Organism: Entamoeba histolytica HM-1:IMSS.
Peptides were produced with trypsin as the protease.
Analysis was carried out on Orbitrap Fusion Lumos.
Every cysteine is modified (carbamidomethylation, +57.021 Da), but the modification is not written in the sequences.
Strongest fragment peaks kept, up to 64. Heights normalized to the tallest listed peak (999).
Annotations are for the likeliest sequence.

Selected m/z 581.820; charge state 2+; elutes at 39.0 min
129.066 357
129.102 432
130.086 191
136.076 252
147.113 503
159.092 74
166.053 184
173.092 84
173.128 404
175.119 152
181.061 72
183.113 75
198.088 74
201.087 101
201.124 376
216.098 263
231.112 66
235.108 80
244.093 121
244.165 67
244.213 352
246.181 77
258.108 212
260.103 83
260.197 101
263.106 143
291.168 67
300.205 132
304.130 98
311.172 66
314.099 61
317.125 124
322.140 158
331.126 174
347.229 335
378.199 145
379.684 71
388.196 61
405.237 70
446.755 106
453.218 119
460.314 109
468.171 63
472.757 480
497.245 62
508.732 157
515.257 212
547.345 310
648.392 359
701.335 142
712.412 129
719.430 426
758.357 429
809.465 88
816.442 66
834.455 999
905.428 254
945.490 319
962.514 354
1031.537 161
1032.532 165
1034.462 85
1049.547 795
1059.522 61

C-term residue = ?
Lysine, written K.

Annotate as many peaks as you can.
147.113 y1, 246.181 y2, 347.229 y3, 460.314 y4, 547.345 y5, 648.392 y6, 719.430 y7, 834.455 y8, 962.514 y9, 1049.547 y10, 201.124 b2, 129.102 y1-H2O, 130.086 y1-NH3, 816.442 y8-H2O, 945.490 y9-NH3, 472.757 y9-H2O^2, 1031.537 y10-H2O, 183.113 b2-H2O, 311.172 b3-H2O, 173.128 a2, 173.092 int(AT), 198.088 int(SQ-H2O), 216.098 int(SQ), 244.093 int(QD), 331.126 int(SQD), 1032.532 y10-H2O isotope

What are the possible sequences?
{"ISQDATSLTVK": 0.99}

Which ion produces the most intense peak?
The peak at m/z 834.455 comes from y8, that is, the last 8 residues (DATSLTVK), charge 1+.

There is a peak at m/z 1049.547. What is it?
That's y10 at m/z 1049.547, in other words the last 10 residues (SQDATSLTVK), charge 1+.

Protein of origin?
Uncharacterized protein (EHI_035510, C4LXY2), residues 82 to 92.

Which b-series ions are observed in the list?
b2.